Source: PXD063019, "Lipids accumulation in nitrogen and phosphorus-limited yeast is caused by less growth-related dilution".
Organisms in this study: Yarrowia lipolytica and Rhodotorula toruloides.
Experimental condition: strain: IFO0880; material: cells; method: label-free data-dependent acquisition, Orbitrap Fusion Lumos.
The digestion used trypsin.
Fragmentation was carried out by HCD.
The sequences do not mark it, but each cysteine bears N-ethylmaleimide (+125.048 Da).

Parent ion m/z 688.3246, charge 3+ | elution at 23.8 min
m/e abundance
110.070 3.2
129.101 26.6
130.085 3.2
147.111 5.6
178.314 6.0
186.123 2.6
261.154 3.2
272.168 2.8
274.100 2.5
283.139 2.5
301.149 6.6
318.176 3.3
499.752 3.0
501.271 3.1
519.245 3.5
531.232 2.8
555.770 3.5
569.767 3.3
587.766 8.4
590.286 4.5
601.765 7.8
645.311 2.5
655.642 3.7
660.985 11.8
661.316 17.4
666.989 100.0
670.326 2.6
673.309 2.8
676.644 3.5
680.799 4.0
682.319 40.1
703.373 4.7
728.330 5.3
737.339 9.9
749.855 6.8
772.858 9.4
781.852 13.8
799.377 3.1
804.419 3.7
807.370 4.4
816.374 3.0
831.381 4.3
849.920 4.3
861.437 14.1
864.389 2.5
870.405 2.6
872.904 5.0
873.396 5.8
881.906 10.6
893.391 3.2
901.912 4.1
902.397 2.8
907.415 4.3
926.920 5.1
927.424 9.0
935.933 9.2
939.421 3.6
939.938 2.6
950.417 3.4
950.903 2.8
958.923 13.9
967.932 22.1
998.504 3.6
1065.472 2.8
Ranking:
  KGDTVTM[Dioxidation]HYHGTLASNGNK | 85%
Molecular formula: C85H135N27O31S
Precursor mass error: -0.9 ppm
Precursor neutral mass: 2061.952 Da
Annotation: 110.070 (immonium H); 129.101 (y1-H2O); 130.085 (y1-NH3); 147.111 (y1); 186.123 (b2); 261.154 (y2); 274.100 (internal-GDT); 283.139 (b3-H2O); 301.149 (b3); 318.176 (y3); 499.752 (y10²⁺); 501.271 (b5); 519.245 (y5); 590.286 (y6); 601.765 (b10²⁺); 680.799 (b12²⁺); 682.319 (precursor-H2O³⁺); 703.373 (y7); 728.330 (b13-H2O²⁺); 737.339 (b13²⁺); 772.858 (b14²⁺); 781.852 (y14²⁺); 804.419 (y8); 807.370 (b15-H2O²⁺); 816.374 (b15²⁺); 831.381 (y15²⁺); 861.437 (y9); 864.389 (b16-H2O²⁺); 872.904 (y16-H2O²⁺); 873.396 (b16²⁺); 881.906 (y16²⁺); 893.391 (b17-NH3²⁺); 901.912 (b17²⁺); 902.397 (b8); 939.421 (y17²⁺); 950.417 (b18-NH3²⁺); 958.923 (b18²⁺); 967.932 (y18²⁺); 998.504 (y10); 1065.472 (b9)